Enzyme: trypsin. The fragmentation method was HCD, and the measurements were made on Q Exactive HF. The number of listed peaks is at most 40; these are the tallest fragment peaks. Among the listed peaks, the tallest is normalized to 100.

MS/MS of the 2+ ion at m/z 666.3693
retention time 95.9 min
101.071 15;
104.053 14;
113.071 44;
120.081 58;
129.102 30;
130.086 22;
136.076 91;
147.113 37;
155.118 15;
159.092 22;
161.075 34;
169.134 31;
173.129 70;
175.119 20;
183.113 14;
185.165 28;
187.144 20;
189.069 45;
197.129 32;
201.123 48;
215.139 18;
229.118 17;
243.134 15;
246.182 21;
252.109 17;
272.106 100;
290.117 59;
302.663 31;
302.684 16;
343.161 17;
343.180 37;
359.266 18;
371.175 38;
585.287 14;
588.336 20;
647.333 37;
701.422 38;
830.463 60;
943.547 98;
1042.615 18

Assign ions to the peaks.
147.113: y1 +K
246.182: y2 +V
359.266: y3 +L
588.336: y5 +ND
701.422: y6 +L
830.463: y7 +E
943.547: y8 +L
1042.615: y9 +V
189.069: b2 +GM
290.117: b3 +T
129.102: y1-H2O
130.086: y1-NH3
272.106: b3-H2O
371.175: b4-H2O
161.075: a2
173.129: TV-CO internal
183.113: TV-H2O internal
201.123: TV internal
215.139: LE-CO internal
229.118: DL internal
243.134: LE internal
343.161: LND internal
104.053: immonium M

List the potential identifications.
GMTVLELNDLVK
Estimated confidence: secure
Other candidates: none found